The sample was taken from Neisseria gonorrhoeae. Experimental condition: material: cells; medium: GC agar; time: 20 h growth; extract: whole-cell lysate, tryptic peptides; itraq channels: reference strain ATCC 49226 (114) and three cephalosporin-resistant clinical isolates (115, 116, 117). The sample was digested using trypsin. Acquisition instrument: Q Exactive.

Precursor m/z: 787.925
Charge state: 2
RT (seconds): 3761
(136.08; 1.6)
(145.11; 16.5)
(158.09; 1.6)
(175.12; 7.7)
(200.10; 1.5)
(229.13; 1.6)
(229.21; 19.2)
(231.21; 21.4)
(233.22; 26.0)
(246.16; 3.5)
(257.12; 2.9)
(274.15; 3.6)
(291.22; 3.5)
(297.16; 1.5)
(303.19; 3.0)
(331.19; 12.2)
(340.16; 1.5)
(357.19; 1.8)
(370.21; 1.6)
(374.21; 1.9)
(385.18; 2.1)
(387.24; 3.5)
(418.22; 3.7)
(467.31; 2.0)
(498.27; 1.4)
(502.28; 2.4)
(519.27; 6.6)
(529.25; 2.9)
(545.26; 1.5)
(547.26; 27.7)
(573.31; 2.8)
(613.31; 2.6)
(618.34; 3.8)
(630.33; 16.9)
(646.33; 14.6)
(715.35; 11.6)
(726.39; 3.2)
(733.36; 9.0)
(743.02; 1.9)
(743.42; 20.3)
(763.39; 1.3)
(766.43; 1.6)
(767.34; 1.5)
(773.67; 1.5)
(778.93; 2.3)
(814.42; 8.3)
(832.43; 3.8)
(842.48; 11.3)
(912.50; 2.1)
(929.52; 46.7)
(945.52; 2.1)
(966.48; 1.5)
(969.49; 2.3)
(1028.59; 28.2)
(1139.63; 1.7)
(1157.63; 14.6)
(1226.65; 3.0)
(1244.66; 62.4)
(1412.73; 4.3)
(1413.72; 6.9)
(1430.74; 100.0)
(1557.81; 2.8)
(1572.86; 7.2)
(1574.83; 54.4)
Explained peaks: y1 +R = 175.12; y2 +A = 246.16; y3 +Q = 374.21; y4 +Q = 502.28; y5 +A = 573.31; y6 +G = 630.33; y7 +L = 743.42; y8 +V = 842.48; y9 +S = 929.52; y10 +V = 1028.59; y11 +E = 1157.63; y12 +S = 1244.66; b1 +[iTRAQ4plex]-W = 331.19; b2 +S = 418.22; b3 +E = 547.26; b4 +V = 646.33; b5 +S = 733.36; b6 +V = 832.43; b7 +L = 945.52; y1-NH3 = 158.09; y2-NH3 = 229.13; y3-NH3 = 357.19; y6-NH3 = 613.31; y7-NH3 = 726.39; y12-H2O = 1226.65; b3-H2O = 529.25; b5-H2O = 715.35; b6-H2O = 814.42; a1 = 303.19; a3 = 519.27; a4 = 618.34; prec-H2O++ = 778.93; prec = 1574.83; int(AQ) = 200.10; int(QQ) = 257.12; int(LGAQ) = 370.21; whole tag = 145.11
Sequence: [iTRAQ4plex]-WSEVSVLGAQQAR 0.99
Molecular formula: C66[13C]3H111N20[15N]O21
Matched intensity: 65%
Bonds covered: 12 of 12
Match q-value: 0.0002
Protein: Peptidyl-prolyl cis-trans isomerase (ppiD, A0A1D3H8T1)
Location: 408-420
Taxon: Neisseria gonorrhoeae
Measured neutral mass: 1573.835 Da